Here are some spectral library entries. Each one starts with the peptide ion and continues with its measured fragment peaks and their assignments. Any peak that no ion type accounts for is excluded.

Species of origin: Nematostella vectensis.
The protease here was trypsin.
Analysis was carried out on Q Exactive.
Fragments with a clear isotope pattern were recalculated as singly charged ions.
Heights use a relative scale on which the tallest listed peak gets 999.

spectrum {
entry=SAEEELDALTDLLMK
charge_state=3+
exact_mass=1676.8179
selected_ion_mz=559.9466
Product m/z  Intensity  Ion
720.396  999  y6
131.082  342  a2
159.076  320  b2
278.153  291  y2
504.323  268  y4
833.481  244  y7
619.348  226  y5
330.167  221  int(LTD)
147.113  159  y1
391.239  159  y3
546.205  153  b5
129.102  122  y1-H2O
904.518  101  y8
370.126  97  int(EEE-H2O)
388.136  92  int(EEE)
417.161  91  b4
845.352  89  b8
528.193  80  b5-H2O
130.086  69  y1-NH3
288.118  66  b3
342.201  66  int(DLL)
}
Conf.: 0.99